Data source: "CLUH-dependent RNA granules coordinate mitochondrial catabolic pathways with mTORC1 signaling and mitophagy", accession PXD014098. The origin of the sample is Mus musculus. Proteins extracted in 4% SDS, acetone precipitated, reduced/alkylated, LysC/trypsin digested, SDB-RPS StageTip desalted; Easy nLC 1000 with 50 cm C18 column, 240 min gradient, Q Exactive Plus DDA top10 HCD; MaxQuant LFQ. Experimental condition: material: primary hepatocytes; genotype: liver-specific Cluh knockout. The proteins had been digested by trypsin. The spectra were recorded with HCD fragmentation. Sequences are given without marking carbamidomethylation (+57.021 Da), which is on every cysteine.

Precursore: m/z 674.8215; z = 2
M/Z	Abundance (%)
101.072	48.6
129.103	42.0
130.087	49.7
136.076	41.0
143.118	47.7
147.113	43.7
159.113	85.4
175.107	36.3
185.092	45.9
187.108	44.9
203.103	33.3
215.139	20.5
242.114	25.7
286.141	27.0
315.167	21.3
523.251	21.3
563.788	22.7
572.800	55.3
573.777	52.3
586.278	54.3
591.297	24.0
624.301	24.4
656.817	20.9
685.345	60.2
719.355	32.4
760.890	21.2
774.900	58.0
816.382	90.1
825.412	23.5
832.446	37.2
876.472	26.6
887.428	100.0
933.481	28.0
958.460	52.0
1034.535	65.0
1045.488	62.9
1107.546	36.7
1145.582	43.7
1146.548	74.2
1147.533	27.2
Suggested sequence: unidentified
Precursor neutral mass: 1347.628 Da